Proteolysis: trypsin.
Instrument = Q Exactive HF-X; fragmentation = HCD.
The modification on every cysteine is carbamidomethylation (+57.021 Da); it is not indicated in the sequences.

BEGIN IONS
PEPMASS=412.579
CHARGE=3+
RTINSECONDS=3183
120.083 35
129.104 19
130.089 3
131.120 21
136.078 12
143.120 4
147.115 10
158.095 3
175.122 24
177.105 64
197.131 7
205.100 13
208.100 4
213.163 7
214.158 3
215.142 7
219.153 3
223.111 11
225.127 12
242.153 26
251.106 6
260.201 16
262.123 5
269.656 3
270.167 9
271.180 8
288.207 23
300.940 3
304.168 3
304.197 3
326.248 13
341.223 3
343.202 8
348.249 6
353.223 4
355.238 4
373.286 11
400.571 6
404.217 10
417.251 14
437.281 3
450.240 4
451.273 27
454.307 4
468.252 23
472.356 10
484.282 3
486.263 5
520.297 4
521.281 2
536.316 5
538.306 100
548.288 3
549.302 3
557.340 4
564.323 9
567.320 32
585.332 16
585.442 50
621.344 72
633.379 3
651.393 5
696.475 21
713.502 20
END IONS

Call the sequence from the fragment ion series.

Precursor m/z = 412.579, charge = 3+, neutral mass = 1234.715 Da.

y ions, from the C-terminus, starting at water plus a proton (19.018):
y1 175.122: +156.104 = R
y2 288.207: +113.085 = L/I
y3 451.273: +163.066 = Y
y4 538.306: +87.033 = S
y5 651.393: +113.087 = L/I
Between the last y ion and the whole peptide (MH+): 584.33 = an unread stretch

b ladder as read from the N-terminus, with a proton (1.007) as the base:
b 486.263: +485.256 = an unread stretch
b 585.332: +99.069 = V

So far the sequence reads <gap 485.256>VLSYLR, with masses in place of the unread parts. Read L as L or I.

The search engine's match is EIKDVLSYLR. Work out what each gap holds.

The gap of 485.256 is EIKD, calculated 485.249.
Calculated mass 1234.692 Da; observed 1234.715 Da.

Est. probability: 0.99
Fragment ions: 136.078 = immonium Y | 158.095 = y1-NH3+ | 175.122 = y1+ | 215.142 = a2+ | 225.127 = b2-H2O+ | 269.656 = y4++ | 271.180 = y2-NH3+ | 288.207 = y2+ | 343.202 = KDV internal | 353.223 = b3-H2O+ | 451.273 = y3+ | 468.252 = b4-H2O+ | 486.263 = b4+ | 520.297 = y4-H2O+ | 521.281 = y4-NH3+ | 538.306 = y4+ | 557.340 = a5+ | 567.320 = b5-H2O+ | 585.332 = b5+ | 633.379 = y5-H2O+ | 651.393 = y5+
Further peaks fit a co-eluting peptide: GFGFIER (2+, m/z 413.22): 205.100 = b2+ | 262.123 = b3+ | 304.168 = y2+ | 417.251 = y3+ | 564.323 = y4+ | 621.344 = y5+